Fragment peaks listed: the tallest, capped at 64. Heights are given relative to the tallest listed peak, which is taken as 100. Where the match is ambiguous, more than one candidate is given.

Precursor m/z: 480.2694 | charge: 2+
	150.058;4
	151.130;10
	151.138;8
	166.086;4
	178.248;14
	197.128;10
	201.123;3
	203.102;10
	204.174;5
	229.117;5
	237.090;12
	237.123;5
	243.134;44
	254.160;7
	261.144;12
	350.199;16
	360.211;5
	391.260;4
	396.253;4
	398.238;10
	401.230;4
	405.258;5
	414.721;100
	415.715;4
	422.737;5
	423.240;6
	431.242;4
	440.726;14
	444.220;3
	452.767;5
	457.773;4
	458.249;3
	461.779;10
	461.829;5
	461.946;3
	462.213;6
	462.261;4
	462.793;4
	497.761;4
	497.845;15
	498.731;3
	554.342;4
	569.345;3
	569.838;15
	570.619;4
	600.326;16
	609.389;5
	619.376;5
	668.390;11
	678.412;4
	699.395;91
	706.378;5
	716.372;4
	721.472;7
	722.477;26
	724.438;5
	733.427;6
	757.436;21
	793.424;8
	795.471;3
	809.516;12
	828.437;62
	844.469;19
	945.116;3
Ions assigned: int(VE-CO) = 201.123; int(VE) = 229.117; y2-H2O = 243.134; b2 = 254.160; y2 = 261.144; b7 2+ = 350.199; y3 = 360.211; b8 2+ = 414.721; y4 = 431.242; b4 = 458.249; b6 = 600.326; b7 = 699.395; y7 = 706.378; b8 = 828.437
Proposed sequence: RPGFAAVEL (prob. 0.99)
Modified residues: none
Elemental formula: C44H70N12O12
Explained intensity: 50%
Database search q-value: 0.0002
Protein: Tyrosine-protein kinase SYK (SYK, P43405)
Location: 616-624
Taxon: Homo sapiens
Observed mass: 958.524 Da
Residues the ladder does not order: R1-P2, G3-F4

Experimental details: Organism(s): Homo sapiens. Conditions of this sample: material: CD34-enriched hematopoietic progenitor cells from mobilized blood; clinical group: benign (no hematological malignancy); extract: HLA class I peptides (W6/32 immunoaffinity); method: nano-LC-MS/MS, Orbitrap Fusion Lumos, CID, positive. The peptides went into the measurement without being digested by a protease. Fragmentation: CID.